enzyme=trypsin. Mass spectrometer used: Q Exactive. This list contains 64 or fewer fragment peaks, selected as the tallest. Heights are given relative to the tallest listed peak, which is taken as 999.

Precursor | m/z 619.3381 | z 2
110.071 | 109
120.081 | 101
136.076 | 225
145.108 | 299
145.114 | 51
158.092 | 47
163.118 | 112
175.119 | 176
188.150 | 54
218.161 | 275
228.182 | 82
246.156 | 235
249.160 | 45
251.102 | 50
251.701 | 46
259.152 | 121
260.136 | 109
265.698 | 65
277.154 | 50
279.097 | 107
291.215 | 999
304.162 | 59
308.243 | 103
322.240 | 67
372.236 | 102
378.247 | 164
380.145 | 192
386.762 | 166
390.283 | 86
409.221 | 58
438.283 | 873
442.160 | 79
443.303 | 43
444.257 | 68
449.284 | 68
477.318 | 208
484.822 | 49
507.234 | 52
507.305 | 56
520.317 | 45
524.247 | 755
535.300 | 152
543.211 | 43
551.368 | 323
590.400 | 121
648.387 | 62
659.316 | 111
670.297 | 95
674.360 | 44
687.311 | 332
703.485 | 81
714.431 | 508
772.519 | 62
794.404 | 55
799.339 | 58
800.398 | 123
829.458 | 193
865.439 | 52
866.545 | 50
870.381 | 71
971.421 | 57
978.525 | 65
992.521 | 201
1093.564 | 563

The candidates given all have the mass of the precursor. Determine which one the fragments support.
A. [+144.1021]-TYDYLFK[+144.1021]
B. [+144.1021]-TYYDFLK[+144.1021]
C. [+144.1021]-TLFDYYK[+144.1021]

[+144.1021]-TYDYLFK[+144.1021], candidate A.

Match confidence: 99%
Annotated peaks:
mz,ion
120.081,imm F
136.076,imm Y
145.108,tag ion
218.161,a1+
246.156,b1+
249.160,int YL-CO
251.102,int YD-CO
277.154,int YL
279.097,int YD
291.215,y1+
409.221,b2+
438.283,y2+
442.160,int YDY
524.247,b3+
551.368,y3+
659.316,a4+
687.311,b4+
714.431,y4+
800.398,b5+
829.458,y5+
992.521,y6+